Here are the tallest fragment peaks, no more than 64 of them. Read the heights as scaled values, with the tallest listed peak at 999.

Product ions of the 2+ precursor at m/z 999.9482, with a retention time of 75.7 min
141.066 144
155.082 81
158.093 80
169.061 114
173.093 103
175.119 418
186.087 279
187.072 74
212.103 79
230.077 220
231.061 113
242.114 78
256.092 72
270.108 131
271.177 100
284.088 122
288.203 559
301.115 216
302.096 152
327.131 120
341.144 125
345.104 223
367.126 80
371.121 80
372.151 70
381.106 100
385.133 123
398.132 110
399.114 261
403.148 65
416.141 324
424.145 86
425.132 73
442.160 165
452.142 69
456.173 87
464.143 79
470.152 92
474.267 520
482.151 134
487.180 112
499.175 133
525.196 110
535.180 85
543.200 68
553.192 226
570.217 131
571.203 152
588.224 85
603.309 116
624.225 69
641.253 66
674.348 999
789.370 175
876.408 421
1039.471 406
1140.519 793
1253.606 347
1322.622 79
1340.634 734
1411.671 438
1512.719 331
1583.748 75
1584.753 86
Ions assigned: 155.082 [internal-AT-H2O] | 158.093 [a2] | 169.061 [b2-NH3] | 173.093 [internal-AT] | 175.119 [y1] | 186.087 [b2] | 187.072 [internal-DA] | 230.077 [internal-ND] | 231.061 [internal-DD] | 271.177 [y2-NH3] | 284.088 [b3-NH3] | 288.203 [y2] | 301.115 [b3] | 302.096 [internal-DDA] | 345.104 [internal-NDD] | 398.132 [b4-H2O] | 399.114 [b4-NH3] | 403.148 [internal-DDAT] | 416.141 [b4] | 470.152 [b5-NH3] | 474.267 [y4] | 487.180 [b5] | 570.217 [b6-H2O] | 571.203 [b6-NH3] | 588.224 [b6] | 603.309 [y5] | 641.253 [b7-H2O] | 674.348 [y6] | 789.370 [y7] | 876.408 [y8] | 1039.471 [y9] | 1140.519 [y10] | 1253.606 [y11] | 1322.622 [y12-H2O] | 1340.634 [y12] | 1411.671 [y13] | 1512.719 [y14] | 1583.748 [y15] | 1584.753 [y15 M+1]
Sequence: ANDDATASLTYSDAEGELR
Certainty: 0.99
Also possible: none in contention
Modifications: none | Chemical formula: C81H127N23O36 | Calculated monoisotopic mass: 1997.8814 Da | Error: +0.2 ppm | Intensity explained: 79% | Cleavages seen: 16 of 18 | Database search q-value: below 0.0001 | Protein's organism: Proteus mirabilis

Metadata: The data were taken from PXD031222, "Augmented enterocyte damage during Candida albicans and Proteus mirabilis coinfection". Species in the dataset: Candida albicans and Proteus mirabilis HI4320. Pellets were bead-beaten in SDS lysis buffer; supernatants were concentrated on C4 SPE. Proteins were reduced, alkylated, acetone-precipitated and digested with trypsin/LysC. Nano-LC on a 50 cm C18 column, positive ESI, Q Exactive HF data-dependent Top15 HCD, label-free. Sample conditions: strain: HI4320; medium: KBM cell culture medium; treatment: none (unconditioned medium); time: 5 h. Proteolysis: trypsin. MS/MS acquired on Q Exactive HF.